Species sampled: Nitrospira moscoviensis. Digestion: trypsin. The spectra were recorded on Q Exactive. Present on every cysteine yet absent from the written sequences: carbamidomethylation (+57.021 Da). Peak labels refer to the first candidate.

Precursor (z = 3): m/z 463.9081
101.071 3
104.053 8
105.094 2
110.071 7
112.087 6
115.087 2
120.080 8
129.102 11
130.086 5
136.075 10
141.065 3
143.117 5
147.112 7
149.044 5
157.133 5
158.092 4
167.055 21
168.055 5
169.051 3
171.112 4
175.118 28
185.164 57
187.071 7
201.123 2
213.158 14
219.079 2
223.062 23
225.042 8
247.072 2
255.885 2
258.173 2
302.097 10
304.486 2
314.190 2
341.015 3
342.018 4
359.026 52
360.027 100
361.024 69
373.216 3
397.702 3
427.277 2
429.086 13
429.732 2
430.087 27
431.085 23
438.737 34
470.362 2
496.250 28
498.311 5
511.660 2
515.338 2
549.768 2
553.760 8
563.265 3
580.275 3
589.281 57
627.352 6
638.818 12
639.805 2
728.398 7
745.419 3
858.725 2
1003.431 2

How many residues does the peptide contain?
It has 12 residues.

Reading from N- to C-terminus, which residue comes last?
R, that is, arginine.

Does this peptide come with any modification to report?
Negative.

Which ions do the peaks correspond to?
104.053 = Imm-M, 112.087 = Imm-R-NH3, 158.092 = y1-NH3+, 175.118 = y1+, 185.164 = a2+, 213.158 = b2+, 258.173 = y4++, 302.097 = internal ADD, 314.190 = y2-NH3+, 373.216 = y6++, 427.277 = y3-NH3+, 429.732 = y7-H2O++, 438.737 = y7++, 496.250 = y8++, 498.311 = y4-NH3+, 515.338 = y4+, 553.760 = y9++, 580.275 = y10-H2O++, 589.281 = y10++, 627.352 = y5-NH3+, 638.818 = y11++, 728.398 = y6-NH3+

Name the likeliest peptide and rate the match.
- LVADDMTEALRR	99%